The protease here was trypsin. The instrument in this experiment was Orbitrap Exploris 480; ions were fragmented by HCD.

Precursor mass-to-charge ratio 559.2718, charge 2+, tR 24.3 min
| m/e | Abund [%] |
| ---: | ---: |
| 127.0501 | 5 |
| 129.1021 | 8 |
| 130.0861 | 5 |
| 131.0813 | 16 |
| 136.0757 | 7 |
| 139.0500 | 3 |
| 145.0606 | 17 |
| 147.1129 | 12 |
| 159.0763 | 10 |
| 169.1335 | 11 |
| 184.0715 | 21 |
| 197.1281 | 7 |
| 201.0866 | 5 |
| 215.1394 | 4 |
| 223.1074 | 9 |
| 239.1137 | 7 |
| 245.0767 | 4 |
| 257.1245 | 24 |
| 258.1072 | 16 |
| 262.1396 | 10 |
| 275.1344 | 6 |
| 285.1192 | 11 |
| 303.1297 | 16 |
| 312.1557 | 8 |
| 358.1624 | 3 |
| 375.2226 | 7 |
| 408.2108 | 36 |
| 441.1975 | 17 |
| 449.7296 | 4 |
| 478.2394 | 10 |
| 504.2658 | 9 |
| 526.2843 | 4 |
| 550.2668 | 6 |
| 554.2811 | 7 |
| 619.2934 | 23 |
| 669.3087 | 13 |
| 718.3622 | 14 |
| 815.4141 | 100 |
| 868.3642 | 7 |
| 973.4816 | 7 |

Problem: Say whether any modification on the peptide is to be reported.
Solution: None.

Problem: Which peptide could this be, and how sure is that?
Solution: GSGTPVDELDK
ID confidence: near certain
Competing matches: none in contention

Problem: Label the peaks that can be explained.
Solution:
127.05,b2-H2O+
129.10,y1-H2O+
130.09,y1-NH3+
131.08,int(GT-CO)
145.06,b2+
147.11,y1+
159.08,int(GT)
169.13,int(PV-CO)
184.07,b3-H2O+
197.13,int(PV)
245.08,int(DE)
262.14,y2+
275.13,a4+
285.12,b4-H2O+
303.13,b4+
312.16,int(PVD)
358.16,int(DEL)
375.22,y3+
408.21,y7++
441.20,int(PVDE)
449.73,y8-H2O++
478.24,y9-H2O++
504.27,y4+
550.27,precursor-H2O++
554.28,int(PVDEL)
619.29,y5+
669.31,int(PVDELD)
718.36,y6+
815.41,y7+
973.48,y9+

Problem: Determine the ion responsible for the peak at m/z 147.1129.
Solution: The ion at m/z 147.1129 is y1+, corresponding to the last residue (K), charge 1+.